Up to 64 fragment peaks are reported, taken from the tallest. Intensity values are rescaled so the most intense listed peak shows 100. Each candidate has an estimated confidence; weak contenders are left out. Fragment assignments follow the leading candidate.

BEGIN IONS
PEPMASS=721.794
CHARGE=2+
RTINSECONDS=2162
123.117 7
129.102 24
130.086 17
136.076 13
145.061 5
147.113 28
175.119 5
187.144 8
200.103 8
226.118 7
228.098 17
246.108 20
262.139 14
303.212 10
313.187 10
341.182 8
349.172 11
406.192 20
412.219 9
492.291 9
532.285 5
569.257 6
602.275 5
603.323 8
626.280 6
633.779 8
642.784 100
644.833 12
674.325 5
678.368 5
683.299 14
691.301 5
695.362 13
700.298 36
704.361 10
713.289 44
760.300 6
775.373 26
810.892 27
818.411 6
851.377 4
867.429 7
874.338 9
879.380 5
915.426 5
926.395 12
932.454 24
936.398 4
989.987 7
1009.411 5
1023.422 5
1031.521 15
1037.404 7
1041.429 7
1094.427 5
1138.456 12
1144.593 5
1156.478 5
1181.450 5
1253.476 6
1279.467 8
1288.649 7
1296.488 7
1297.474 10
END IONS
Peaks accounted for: 147.113 [y1]; 262.139 [y2]; 349.172 [y3]; 406.192 [y4]; 569.257 [y5]; 626.280 [y6]; 683.299 [y7]; 926.395 [y9]; 1041.429 [y10]; 642.784 [y12++]; 760.300 [b6]; 874.338 [b8]; 1037.404 [b9]; 1094.427 [b10]; 1181.450 [b11]; 1296.488 [b12]; 129.102 [y1-H2O]; 130.086 [y1-NH3]; 851.377 [y8-H2O]; 1023.422 [y10-H2O]; 633.779 [y12-H2O++]; 1279.467 [b12-NH3]; 1009.411 [a9]; 713.289 [parent-NH3++]; 145.061 [int GS]; 136.076 [Y immonium]
Peptide call: (+43.01)-DSRDGWGGYGSDK
Chance of being right: 0.90
Chemical formula: C59H83N19O24 | Calculated monoisotopic mass: 1441.5858 Da | Bonds covered: 10 of 12 | Measured neutral mass: 1441.573 Da | Order taken from the database: S2-R3, G5-W6

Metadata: The sample originates from Homo sapiens. Protease for the digest: trypsin. Fragmentation: HCD.